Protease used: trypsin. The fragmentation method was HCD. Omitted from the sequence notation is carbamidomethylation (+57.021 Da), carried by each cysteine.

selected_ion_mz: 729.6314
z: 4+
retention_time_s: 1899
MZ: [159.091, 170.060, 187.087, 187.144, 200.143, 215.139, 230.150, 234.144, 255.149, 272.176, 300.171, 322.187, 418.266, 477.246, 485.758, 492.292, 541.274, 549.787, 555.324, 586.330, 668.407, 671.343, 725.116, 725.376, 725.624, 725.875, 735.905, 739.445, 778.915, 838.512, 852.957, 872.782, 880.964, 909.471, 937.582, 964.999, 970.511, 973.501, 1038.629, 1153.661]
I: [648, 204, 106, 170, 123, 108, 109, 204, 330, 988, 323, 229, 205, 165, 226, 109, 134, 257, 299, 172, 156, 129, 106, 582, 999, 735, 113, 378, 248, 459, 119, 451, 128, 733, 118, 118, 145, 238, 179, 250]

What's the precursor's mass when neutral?
2914.496 Da [(m/z − 1.00728) × 4].

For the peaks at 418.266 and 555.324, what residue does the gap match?
The interval measures 137.058 and matches histidine (H), residue mass 137.059.

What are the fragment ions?
| m/z | ion |
|---|---|
| 159.091 | immonium W |
| 187.144 | internal IT-CO |
| 215.139 | internal IT |
| 230.150 | internal TK |
| 234.144 | y2 |
| 272.176 | a2 |
| 300.171 | b2 |
| 322.187 | internal ALH |
| 418.266 | y4 |
| 477.246 | b8-NH3²⁺ |
| 485.758 | b8²⁺ |
| 541.274 | b9-NH3²⁺ |
| 549.787 | b9²⁺ |
| 555.324 | y5 |
| 668.407 | y6 |
| 671.343 | b12-H2O²⁺ |
| 725.376 | precursor-NH3⁴⁺ |
| 725.624 | precursor-NH3⁴⁺ 13C |
| 725.875 | precursor-NH3⁴⁺ 13C2 |
| 739.445 | y7 |
| 778.915 | y15²⁺ |
| 838.512 | y8 |
| 872.782 | y25³⁺ |
| 880.964 | y17²⁺ |
| 909.471 | y18²⁺ |
| 937.582 | y9 |
| 970.511 | b8 |
| 973.501 | y19²⁺ |
| 1038.629 | y10 |
| 1153.661 | y11 |

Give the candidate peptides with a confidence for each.
WITKQQNAQGGFSSTQDTVVALHALSK
P(correct): 99%

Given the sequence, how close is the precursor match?
From the calculated m/z, 729.6307, an error of +1.0 ppm follows.

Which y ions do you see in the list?
y2, y4, y5, y6, y7, y8, y9, y10, y11, y15, y17, y18, y19 and y25.